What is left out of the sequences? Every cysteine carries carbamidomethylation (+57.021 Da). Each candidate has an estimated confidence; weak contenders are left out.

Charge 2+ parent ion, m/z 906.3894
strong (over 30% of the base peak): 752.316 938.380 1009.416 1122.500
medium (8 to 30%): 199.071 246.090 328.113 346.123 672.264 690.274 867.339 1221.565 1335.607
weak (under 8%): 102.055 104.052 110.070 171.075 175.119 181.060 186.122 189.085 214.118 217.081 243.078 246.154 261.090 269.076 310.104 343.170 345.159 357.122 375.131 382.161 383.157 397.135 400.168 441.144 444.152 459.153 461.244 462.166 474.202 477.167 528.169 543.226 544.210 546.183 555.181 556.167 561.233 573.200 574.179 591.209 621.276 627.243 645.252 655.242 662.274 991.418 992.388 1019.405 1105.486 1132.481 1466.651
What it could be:
#1 ESEMNVIAADMCTNAR - 99%
Chemical formula: C70H118N22O28S3
Mass error: -0.3 ppm
Share of listed intensity explained: 88%
Backbone bonds with an ion: 13 of 15
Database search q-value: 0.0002
Observed mass: 1810.764 Da
Fragment assignments: 102.055 [a1], 104.052 [M immonium], 175.119 [y1], 186.122 [internal NV-CO], 189.085 [a2], 199.071 [b2-H2O], 214.118 [internal NV], 217.081 [b2], 243.078 [internal EM-H2O], 246.090 [internal MN], 246.154 [y2], 261.090 [internal EM], 328.113 [b3-H2O], 343.170 [y3-NH3], 345.159 [internal MNV], 346.123 [b3], 357.122 [internal EMN-H2O], 375.131 [internal EMN], 459.153 [b4-H2O], 461.244 [y4], 462.166 [internal SEMN], 474.202 [internal EMNV], 477.167 [b4], 573.200 [b5-H2O], 574.179 [b5-NH3], 591.209 [b5], 621.276 [y5], 672.264 [b6-H2O], 690.274 [b6], 752.316 [y6], 867.339 [y7], 938.380 [y8], 992.388 [y9-NH3], 1009.416 [y9], 1122.500 [y10], 1221.565 [y11], 1335.607 [y12], 1466.651 [y13]

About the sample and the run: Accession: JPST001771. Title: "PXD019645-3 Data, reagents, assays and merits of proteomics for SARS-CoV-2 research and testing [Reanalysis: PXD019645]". Sample details: material: cells. Digestion of the proteins employed trypsin. Analysis was carried out on Orbitrap Fusion Lumos.